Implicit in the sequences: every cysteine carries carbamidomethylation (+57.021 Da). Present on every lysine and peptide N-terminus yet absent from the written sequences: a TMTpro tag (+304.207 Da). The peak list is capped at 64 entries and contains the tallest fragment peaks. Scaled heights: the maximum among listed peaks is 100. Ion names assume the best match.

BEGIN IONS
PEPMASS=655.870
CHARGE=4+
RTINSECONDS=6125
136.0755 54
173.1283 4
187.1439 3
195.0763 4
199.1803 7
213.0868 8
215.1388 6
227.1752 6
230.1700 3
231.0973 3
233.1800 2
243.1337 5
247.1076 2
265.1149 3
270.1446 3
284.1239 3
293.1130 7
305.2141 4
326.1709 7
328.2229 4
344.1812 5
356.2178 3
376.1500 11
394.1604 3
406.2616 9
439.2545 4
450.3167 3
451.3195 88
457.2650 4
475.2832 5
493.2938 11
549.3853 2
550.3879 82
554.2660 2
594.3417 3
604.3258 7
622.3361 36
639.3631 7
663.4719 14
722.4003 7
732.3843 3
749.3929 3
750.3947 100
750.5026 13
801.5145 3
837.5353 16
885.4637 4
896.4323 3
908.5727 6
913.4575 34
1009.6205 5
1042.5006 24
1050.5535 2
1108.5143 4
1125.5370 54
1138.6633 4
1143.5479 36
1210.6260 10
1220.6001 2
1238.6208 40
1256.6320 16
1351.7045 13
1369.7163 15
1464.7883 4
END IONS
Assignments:
750.3947 b4
451.3195 y1
550.3879 y2
136.0755 immonium Y
1125.5370 b7-H2O
1238.6208 b8-H2O
1143.5479 b7
622.3361 b3
913.4575 b5
1042.5006 b6
837.5353 y5
1256.6320 b8
1369.7163 b9
663.4719 y3
750.5026 y4
1351.7045 b9-H2O
376.1500 int. YET-H2O
493.2938 b2
406.2616 b1
213.0868 int. ET-H2O
293.1130 int. YE
326.1709 int. ETL-H2O
722.4003 a4
199.1803 int. LL-CO
604.3258 b3-H2O
227.1752 int. LL
908.5727 y6
215.1388 int. TL
475.2832 b2-H2O
1009.6205 y7
243.1337 int. IE
344.1812 int. ETL
1138.6633 y8
305.2141 intact tag
1464.7883 b10-H2O
457.2650 int. ETLL
885.4637 a5
328.2229 int. TLL
187.1439 int. TL-CO
594.3417 a3
394.1604 int. YET
732.3843 b4-H2O
896.4323 b5-NH3
356.2178 int. LIE
231.0973 int. ET
Shortlist:
  TSEQYETLLIETASSLVK (very high)
Calculated monoisotopic mass: 2619.4504 Da; Bonds covered: 17 of 17; Protein: A-kinase anchor protein 5 (Akap5, P24587); Protein positions: 671-688; Neutral mass: 2619.451 Da

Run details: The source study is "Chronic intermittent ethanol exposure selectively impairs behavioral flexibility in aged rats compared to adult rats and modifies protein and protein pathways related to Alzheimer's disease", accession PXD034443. The sample is from Rattus norvegicus. Sample details: material: hippocampus; time: aged (70 weeks old at start); tmt mix: ethanol gavage and water gavage rats; fraction: 17. Proteins were subjected to digestion with trypsin. Tandem mass spectra were obtained on Q Exactive HF.